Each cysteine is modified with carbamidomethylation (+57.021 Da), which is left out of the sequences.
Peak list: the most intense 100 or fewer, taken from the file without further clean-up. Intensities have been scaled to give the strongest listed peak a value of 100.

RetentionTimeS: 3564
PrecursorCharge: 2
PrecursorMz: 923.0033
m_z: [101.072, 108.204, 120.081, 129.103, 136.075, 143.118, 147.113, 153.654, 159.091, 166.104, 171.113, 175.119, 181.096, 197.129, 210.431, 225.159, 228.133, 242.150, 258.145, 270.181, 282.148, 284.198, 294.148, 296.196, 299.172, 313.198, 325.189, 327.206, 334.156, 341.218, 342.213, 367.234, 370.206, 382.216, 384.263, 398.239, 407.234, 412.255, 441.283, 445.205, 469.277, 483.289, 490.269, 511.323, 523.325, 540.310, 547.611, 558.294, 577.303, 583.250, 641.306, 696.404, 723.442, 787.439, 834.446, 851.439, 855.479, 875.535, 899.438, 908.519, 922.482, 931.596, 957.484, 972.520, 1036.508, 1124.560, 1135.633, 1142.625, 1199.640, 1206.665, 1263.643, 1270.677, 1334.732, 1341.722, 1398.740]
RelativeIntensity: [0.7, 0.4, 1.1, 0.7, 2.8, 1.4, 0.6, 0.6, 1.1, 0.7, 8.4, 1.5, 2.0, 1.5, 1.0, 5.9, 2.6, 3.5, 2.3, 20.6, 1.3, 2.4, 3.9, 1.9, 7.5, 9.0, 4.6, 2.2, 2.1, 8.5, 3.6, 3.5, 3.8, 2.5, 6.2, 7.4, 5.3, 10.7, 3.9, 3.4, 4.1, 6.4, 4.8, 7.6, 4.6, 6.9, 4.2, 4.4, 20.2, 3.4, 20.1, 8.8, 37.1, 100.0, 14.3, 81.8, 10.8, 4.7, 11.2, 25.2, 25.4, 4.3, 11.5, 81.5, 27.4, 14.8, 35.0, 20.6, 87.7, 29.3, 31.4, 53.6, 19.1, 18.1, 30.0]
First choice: VAVLGAAGGIGQPLSM[Oxidation]LM[Oxidation]K
Confidence: confident
Mods: oxidation on M16 and oxidation on M18 | Elemental formula: C80H141N21O24S2 | Mass error: +1.1 ppm | Share of listed intensity explained: 65% | Backbone bonds with an ion: 11 of 18 | Neutral mass: 1843.992 Da | Residues whose order the peaks leave open: V1-A2, L4-A6, G11-Q12, P13-L14, S15-M16
Fragment annotation: [(101.072, "immonium Q"), (129.103, "y1-H2O"), (143.118, "a2"), (147.113, "y1"), (171.113, "b2"), (228.133, "int(GGI)"), (242.150, "int(LGA)"), (270.181, "b3"), (284.198, "int(AVL)"), (294.148, "y2"), (299.172, "int(IGQ)"), (341.218, "int(AVLG)"), (407.234, "y3"), (490.269, "y4-CH4SO"), (511.323, "b6"), (558.294, "int(PLSM[Oxidation]L)"), (577.303, "y5-CH4SO"), (641.306, "y5"), (696.404, "b9"), (787.439, "y7-CH4SO"), (851.439, "y7"), (972.520, "y9-CH4SO"), (1036.508, "y9"), (1142.625, "y11-CH4SO"), (1199.640, "y12-CH4SO"), (1263.643, "y12"), (1270.677, "y13-CH4SO"), (1341.722, "y14-CH4SO"), (1398.740, "y15-CH4SO")]

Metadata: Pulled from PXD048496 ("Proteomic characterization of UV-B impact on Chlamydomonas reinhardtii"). The biological material was derived from Chlamydomonas reinhardtii. Recorded for this sample: material: cells, membrane-enriched pellet; treatment: UV-B; time: 16 h; medium: High Salt Medium. The digesting enzyme was trypsin. Instrument of acquisition: Q Exactive HF.